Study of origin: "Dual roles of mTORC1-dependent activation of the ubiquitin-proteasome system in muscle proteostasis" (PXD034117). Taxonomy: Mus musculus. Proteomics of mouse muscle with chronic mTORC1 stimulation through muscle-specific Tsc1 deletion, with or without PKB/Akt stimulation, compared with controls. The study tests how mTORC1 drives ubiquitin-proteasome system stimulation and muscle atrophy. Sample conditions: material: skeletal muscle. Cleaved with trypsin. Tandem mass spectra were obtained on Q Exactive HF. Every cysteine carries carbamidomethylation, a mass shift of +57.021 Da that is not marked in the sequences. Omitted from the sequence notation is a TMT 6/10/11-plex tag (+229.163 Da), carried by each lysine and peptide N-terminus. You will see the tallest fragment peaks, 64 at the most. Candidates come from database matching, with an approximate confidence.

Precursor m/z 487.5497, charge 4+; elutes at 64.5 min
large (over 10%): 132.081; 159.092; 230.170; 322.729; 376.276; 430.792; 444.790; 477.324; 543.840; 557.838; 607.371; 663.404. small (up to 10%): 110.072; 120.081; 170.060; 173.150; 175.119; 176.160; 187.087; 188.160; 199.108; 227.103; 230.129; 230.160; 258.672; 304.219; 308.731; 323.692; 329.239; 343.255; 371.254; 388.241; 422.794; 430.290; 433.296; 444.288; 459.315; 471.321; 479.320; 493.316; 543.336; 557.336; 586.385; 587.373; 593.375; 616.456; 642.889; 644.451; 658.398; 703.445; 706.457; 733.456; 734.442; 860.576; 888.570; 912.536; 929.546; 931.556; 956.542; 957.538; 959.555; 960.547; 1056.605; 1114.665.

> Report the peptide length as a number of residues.
11 residues long.

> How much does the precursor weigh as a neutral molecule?
With 1.00728 as the proton mass, (m/z − 1.00728) × 4 = 1946.170 Da.

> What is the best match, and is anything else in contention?
GKPFPEVAWTK
Confidence in the match: near certain, 99%

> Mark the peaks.
120.081  imm F
159.092  imm W
199.108  internal PE-CO
227.103  internal PE
230.160  y2-H2O++
230.170  whole tag
322.729  b2++
323.692  y3-NH3++
371.254  b3++
376.276  y1
444.790  b4++
459.315  y2-H2O
477.324  y2
493.316  b5++
557.838  b6++
607.371  b7++
616.456  a2
642.889  b8++
644.451  b2
663.404  y3
734.442  y4
860.576  a4
888.570  b4
1114.665  b6

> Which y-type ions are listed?
y1, y2, y3 and y4.

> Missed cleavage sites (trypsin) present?
No site was missed.

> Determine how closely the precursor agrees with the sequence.
Expected m/z 487.5472; deviation +5.1 ppm.

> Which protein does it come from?
Titin (Ttn, A2ASS6), residues 20016 to 20026.